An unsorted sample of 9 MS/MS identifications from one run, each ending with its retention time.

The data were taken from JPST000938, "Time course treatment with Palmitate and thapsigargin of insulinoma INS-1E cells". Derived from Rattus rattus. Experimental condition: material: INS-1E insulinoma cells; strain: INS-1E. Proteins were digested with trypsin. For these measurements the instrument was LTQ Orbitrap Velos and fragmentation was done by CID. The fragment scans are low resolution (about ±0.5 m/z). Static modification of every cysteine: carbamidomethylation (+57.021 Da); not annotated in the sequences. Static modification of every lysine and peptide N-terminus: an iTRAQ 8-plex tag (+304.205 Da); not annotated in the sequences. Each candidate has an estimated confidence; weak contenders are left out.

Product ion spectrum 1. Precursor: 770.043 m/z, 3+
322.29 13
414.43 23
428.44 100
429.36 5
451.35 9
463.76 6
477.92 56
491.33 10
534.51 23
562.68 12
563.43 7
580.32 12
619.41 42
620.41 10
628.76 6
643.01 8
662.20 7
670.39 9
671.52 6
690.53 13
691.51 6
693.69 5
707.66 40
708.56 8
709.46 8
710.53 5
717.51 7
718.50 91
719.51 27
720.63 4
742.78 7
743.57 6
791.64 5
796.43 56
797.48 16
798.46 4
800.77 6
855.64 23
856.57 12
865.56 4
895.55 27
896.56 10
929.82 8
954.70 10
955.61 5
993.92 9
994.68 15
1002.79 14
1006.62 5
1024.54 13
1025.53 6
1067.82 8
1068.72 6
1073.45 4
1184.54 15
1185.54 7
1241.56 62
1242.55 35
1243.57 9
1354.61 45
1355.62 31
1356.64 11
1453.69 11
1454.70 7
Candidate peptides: {"GEQVHVLGCEVSEEEFR": 0.99}
Labelled peaks:
322.29: y2+
451.35: y3+
580.32: y4+
709.46: y5+
796.43: y6+
895.55: y7+
1024.54: y8+
1184.54: y9+
1241.56: y10+
1354.61: y11+
1453.69: y12+
491.33: b2+
619.41: b3+
718.50: b4+
855.64: b5+
428.44: b5++
954.70: b6+
477.92: b6++
534.51: b7++
643.01: b9++
707.66: b10++
800.77: b12++
993.92: b15++
791.64: b12-H2O++
690.53: a4+
1067.82: b16++ or b7+
620.41: b3+ isotope
710.53: y5+ isotope
719.51: b4+ isotope
797.48: y6+ isotope
856.57: b5+ isotope
896.56: y7+ isotope
955.61: b6+ isotope
1025.53: y8+ isotope
1185.54: y9+ isotope
1242.55: y10+ isotope
1355.62: y11+ isotope
1454.70: y12+ isotope
Retention time: 60.2 min

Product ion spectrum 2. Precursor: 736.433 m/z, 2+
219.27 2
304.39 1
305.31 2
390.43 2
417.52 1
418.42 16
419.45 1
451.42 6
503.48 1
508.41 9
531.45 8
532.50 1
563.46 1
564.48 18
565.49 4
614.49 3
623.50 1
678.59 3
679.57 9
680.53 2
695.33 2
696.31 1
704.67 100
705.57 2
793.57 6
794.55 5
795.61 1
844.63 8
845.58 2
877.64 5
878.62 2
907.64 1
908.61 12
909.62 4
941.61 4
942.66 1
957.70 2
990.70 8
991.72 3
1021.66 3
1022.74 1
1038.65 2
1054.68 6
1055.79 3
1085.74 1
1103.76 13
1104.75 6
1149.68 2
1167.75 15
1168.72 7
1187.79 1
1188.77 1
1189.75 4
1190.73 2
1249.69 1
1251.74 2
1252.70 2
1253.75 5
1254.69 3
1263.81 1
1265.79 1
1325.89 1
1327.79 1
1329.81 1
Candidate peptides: {"LLM[Oxidation]DDLK": 0.99}
Labelled peaks:
451.42: y1+
564.48: y2+
679.57: y3+
941.61: y5+
1054.68: y6+
418.42: b1+
531.45: b2+
678.59: b3+
793.57: b4+
908.61: b5+
1021.66: b6+
419.45: b1+ isotope
532.50: b2+ isotope
565.49: y2+ isotope
680.53: y3+ isotope
909.62: b5+ isotope
942.66: y5+ isotope
1022.74: b6+ isotope
1055.79: y6+ isotope
Retention time: 58.3 min

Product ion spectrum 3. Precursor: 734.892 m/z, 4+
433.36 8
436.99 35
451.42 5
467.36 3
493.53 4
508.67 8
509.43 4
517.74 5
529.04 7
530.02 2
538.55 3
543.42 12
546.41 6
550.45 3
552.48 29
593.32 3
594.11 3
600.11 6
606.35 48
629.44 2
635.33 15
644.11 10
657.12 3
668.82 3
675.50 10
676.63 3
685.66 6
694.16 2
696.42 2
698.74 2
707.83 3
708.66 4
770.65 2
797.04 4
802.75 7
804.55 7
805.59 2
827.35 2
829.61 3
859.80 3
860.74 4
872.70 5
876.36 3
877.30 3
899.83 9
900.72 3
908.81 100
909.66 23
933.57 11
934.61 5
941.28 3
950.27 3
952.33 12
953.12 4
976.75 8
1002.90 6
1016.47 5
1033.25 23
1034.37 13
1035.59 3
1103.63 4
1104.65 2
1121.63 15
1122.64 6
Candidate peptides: {"QLEEETSPDGIM[Oxidation]TEALPPARK": 0.99}
Labelled peaks:
451.42: y1+
872.70: y5+
436.99: y5++
644.11: y9++
908.81: y14++
606.35: y14+++
952.33: y15++
635.33: y15+++
546.41: b2+
675.50: b3+
804.55: b4+
933.57: b5+
1121.63: b7+
976.75: b15++
1033.25: b16++
1103.63: b7-H2O+
676.63: b3+ isotope
805.59: b4+ isotope
934.61: b5+ isotope
Retention time: 56.4 min

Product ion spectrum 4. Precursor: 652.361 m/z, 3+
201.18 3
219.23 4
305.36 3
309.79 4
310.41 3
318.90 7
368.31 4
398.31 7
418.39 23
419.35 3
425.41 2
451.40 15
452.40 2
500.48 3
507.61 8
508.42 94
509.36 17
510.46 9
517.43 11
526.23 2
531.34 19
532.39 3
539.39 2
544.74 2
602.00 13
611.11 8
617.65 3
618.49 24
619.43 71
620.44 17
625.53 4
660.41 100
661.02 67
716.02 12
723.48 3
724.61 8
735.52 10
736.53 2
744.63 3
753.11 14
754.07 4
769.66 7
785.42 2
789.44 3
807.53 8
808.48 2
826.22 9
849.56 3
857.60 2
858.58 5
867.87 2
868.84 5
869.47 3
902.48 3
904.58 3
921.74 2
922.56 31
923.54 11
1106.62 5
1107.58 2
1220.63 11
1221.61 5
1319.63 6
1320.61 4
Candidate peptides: {"ILEM[Oxidation]DPSNVQGK": 0.99}
Labelled peaks:
451.40: y1+
508.42: y2+
318.90: y3++
735.52: y4+
368.31: y4++
849.56: y5+
425.41: y5++
517.43: y7++
769.66: y11++
418.39: b1+
531.34: b2+
807.53: b4+
922.56: b5+
1106.62: b7+
1220.63: b8+
611.11: b8++
1319.63: b9+
724.61: b10++
753.11: b11++
618.49: y3-H2O+
619.43: y3-NH3+
789.44: b4-H2O+
904.58: b5-H2O+
602.00: b8-H2O++
660.41: b9++ or b3+
419.35: b1+ isotope
452.40: y1+ isotope
509.36: y2+ isotope
532.39: b2+ isotope
620.44: y3-NH3+ isotope
736.53: y4+ isotope
808.48: b4+ isotope
923.54: b5+ isotope
1107.58: b7+ isotope
1221.61: b8+ isotope
1320.61: b9+ isotope
Retention time: 51.6 min

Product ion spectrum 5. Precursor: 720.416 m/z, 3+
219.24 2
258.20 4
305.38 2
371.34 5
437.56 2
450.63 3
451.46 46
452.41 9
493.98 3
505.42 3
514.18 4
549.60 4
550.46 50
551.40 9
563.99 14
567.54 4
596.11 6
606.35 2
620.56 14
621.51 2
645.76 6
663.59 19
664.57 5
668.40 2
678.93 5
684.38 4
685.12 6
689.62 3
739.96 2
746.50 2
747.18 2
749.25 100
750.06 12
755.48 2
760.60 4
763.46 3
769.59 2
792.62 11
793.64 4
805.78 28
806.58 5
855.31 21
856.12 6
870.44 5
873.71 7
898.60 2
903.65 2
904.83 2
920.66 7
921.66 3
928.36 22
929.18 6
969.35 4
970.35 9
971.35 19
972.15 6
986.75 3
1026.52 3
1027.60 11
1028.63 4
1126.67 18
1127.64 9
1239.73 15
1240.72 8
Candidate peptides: {"SLTYEEVLQELVK": 0.99}
Labelled peaks:
451.46: y1+
550.46: y2+
663.59: y3+
792.62: y4+
920.66: y5+
505.42: b2+
606.35: b3+
769.59: b4+
898.60: b5+
1027.60: b6+
1126.67: b7+
563.99: b7++
1239.73: b8+
620.56: b8++
749.25: b10++
805.78: b11++
855.31: b12++
903.65: y5-NH3+
452.41: y1+ isotope
551.40: y2+ isotope
664.57: y3+ isotope
793.64: y4+ isotope
921.66: y5+ isotope
1028.63: b6+ isotope
1127.64: b7+ isotope
1240.72: b8+ isotope
Retention time: 83.2 min

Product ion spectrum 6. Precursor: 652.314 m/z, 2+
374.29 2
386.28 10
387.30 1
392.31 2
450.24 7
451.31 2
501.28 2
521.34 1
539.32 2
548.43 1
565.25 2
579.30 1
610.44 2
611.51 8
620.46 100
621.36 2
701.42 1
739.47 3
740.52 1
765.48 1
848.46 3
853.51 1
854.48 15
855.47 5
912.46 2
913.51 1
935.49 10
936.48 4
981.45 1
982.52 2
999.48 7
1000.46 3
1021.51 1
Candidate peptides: {"SFAEDQM[Oxidation]R": 0.99}
Labelled peaks:
450.24: y3+
565.25: y4+
912.46: y7+
392.31: b1+
610.44: b3+
739.47: b4+
854.48: b5+
982.52: b6+
451.31: y3+ isotope
740.52: b4+ isotope
855.47: b5+ isotope
913.51: y7+ isotope
Retention time: 14.0 min

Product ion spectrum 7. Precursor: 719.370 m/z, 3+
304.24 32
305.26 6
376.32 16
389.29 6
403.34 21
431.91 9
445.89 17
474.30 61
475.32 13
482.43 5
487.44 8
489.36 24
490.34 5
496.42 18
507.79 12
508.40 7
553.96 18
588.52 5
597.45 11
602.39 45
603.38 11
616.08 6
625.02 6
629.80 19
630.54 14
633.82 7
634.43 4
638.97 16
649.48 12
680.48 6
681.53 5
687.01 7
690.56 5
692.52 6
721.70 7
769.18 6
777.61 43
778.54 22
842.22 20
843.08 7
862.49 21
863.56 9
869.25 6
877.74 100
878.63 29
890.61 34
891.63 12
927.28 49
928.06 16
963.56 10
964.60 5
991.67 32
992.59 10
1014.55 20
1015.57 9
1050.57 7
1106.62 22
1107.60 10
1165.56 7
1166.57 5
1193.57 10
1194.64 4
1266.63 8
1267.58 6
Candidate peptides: {"ALCQITDSTM[Oxidation]LQAVER": 0.99}
Labelled peaks:
304.24: y2+
403.34: y3+
474.30: y4+
602.39: y5+
862.49: y7+
431.91: y7++
963.56: y8+
482.43: y8++
1050.57: y9+
1165.56: y10+
1266.63: y11+
633.82: y11++
690.56: y12++
376.32: b1+
489.36: b2+
649.48: b3+
890.61: b5+
445.89: b5++
496.42: b6++
1106.62: b7+
553.96: b7++
1193.57: b8+
597.45: b8++
842.22: b12++
877.74: b13++
927.28: b14++
625.02: y11-H2O++
588.52: b8-H2O++
638.97: b9-H2O++
777.61: b4+ or b11++
991.67: b15++ or b6+
475.32: y4+ isotope
490.34: b2+ isotope
603.38: y5+ isotope
863.56: y7+ isotope
891.63: b5+ isotope
964.60: y8+ isotope
1107.60: b7+ isotope
1166.57: y10+ isotope
1194.64: b8+ isotope
1267.58: y11+ isotope
Retention time: 66.4 min

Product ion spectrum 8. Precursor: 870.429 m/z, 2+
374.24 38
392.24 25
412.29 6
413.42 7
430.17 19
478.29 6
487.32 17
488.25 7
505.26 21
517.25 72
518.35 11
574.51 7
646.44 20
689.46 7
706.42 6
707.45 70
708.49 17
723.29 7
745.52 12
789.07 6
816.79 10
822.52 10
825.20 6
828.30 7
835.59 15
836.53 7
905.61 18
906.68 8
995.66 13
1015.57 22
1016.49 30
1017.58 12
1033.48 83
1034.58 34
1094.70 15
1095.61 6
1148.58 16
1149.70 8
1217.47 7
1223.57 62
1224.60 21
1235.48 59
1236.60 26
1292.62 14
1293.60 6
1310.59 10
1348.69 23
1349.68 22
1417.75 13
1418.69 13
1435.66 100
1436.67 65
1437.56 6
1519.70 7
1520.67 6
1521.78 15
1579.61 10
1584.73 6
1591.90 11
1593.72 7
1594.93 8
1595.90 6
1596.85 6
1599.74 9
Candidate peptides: {"SISDQCVESPTGR": 0.99}
Labelled peaks:
430.17: y4+
517.25: y5+
646.44: y6+
745.52: y7+
905.61: y8+
1033.48: y9+
1148.58: y10+
1235.48: y11+
1348.69: y12+
392.24: b1+
505.26: b2+
707.45: b4+
835.59: b5+
995.66: b6+
1094.70: b7+
1223.57: b8+
1310.59: b9+
412.29: y4-H2O+
413.42: y4-NH3+
1015.57: y9-H2O+
1016.49: y9-NH3+
1217.47: y11-H2O+
487.32: b2-H2O+
574.51: b3-H2O+
689.46: b4-H2O+
1292.62: b9-H2O+
488.25: b2-H2O+ isotope
518.35: y5+ isotope
708.49: b4+ isotope
836.53: b5+ isotope
906.68: y8+ isotope
1017.58: y9-NH3+ isotope
1034.58: y9+ isotope
1095.61: b7+ isotope
1149.70: y10+ isotope
1224.60: b8+ isotope
1236.60: y11+ isotope
1349.68: y12+ isotope
Retention time: 30.2 min

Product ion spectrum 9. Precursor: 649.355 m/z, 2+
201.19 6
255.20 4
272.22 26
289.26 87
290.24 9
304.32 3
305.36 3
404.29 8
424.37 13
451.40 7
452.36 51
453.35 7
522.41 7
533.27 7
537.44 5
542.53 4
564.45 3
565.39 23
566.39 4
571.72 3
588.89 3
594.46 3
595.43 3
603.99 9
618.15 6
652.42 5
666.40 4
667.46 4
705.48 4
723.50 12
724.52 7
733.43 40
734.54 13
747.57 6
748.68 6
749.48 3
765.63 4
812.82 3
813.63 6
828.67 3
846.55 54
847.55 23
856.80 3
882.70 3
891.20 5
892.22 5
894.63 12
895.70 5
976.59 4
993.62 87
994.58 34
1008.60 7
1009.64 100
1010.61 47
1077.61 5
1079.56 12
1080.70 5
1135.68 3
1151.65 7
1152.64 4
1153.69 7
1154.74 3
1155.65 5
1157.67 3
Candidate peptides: {"FISIEDNR": 0.98}
Labelled peaks:
289.26: y2+
404.29: y3+
533.27: y4+
733.43: y6+
846.55: y7+
452.36: b1+
565.39: b2+
652.42: b3+
765.63: b4+
894.63: b5+
1009.64: b6+
272.22: y2-NH3+
747.57: b4-H2O+
424.37: a1+
537.44: a2+
453.35: b1+ isotope
566.39: b2+ isotope
734.54: y6+ isotope
847.55: y7+ isotope
895.70: b5+ isotope
1010.61: b6+ isotope
Retention time: 58.4 min